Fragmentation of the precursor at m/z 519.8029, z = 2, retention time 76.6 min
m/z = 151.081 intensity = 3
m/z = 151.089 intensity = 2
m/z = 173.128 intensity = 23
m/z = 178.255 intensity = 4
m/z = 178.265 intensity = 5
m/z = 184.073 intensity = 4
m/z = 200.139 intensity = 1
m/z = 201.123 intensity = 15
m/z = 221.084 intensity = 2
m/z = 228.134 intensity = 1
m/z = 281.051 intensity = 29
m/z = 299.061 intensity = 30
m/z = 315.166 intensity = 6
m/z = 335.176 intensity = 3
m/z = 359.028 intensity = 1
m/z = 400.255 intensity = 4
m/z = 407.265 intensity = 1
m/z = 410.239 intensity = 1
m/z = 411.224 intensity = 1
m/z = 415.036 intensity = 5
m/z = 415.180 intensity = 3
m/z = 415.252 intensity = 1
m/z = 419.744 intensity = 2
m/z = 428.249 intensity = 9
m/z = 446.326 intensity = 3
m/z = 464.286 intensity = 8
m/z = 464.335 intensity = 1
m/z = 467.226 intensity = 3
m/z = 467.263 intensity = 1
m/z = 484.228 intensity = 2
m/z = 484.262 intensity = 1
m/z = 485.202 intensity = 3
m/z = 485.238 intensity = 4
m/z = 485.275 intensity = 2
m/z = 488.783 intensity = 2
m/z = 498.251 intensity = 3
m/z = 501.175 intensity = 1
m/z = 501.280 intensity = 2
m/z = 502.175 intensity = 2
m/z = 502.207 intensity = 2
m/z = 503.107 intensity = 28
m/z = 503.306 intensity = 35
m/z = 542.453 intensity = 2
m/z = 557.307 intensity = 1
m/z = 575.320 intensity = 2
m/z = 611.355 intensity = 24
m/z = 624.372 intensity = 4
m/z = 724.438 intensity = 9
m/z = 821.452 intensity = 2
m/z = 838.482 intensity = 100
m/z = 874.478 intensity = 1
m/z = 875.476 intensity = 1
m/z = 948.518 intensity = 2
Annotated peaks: 407.265 y3, 464.286 y4, 611.355 y5, 724.438 y6, 838.482 y7, 419.744 y7^2, 201.123 b2, 315.166 b3, 428.249 b4, 575.320 b5, 821.452 y7-NH3, 410.239 b4-H2O, 411.224 b4-NH3, 557.307 b5-H2O, 874.478 b8-H2O, 173.128 a2, 400.255 a4, 200.139 internal NI-CO, 228.134 internal NI, 875.476 b8-H2O 13C
Match: TVNIFGFLK - 0.99
Modifications: none | Formula: C51H79N11O12 | Monoisotopic mass: 1037.5910 Da | Explained intensity: 52% | Bonds covered: 5 of 8 | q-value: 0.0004 | Protein: Receptor-type tyrosine-protein phosphatase zeta (PTPRZ1, P23471) | Residues: 1958-1966 | Neutral mass: 1037.591 Da | Order not shown by the fragments: T1-V2, F7-K9

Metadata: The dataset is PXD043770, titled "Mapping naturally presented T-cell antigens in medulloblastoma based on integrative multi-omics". The sample derives from Homo sapiens. The sample: material: brain tumor tissue; clinical group: medulloblastoma; extract: HLA class I immunoprecipitation (W6/32). Enzyme: none (no digestion step). The instrument was Orbitrap Fusion Lumos, and the fragmentation method was CID.